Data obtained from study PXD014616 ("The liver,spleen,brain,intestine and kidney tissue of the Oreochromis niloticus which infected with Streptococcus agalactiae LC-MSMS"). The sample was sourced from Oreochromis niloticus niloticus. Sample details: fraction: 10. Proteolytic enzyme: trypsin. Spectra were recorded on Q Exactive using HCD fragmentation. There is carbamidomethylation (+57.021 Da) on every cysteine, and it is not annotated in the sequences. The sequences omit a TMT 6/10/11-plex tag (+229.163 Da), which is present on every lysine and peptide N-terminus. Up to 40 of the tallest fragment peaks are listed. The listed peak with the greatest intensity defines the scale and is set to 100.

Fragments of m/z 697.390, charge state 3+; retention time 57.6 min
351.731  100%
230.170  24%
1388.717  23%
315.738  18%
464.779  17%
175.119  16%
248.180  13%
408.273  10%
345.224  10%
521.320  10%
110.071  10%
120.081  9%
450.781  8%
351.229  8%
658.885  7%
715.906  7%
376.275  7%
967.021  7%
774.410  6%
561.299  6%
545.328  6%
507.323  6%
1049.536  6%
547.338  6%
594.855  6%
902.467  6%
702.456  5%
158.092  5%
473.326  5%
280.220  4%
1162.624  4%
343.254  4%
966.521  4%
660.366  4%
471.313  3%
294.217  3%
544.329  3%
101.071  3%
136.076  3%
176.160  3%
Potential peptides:
- KDPELFQNVSEGLR [0.99]
Matched intensity: 69% | Source protein: EH domain-containing protein 1 (EHD1, I3JCP4) | Position in protein: 12-25 | Measured neutral mass: 2089.148 Da | Residues the ladder does not order: P3-E4, S10-E11, G12-L13
Peak labels: b2++ 351.731 | whole tag 230.170 | y12 1388.717 | b4++ 464.779 | y1 175.119 | y3 345.224 | b5++ 521.320 | imm. F 120.081 | b7++ 658.885 | b8++ 715.906 | y7 774.410 | y5 561.299 | y9 1049.536 | b6++ 594.855 | y8 902.467 | b2 702.456 | y1-NH3 158.092 | y10 1162.624 | y6 660.366 | b1++ 294.217 | imm. Q 101.071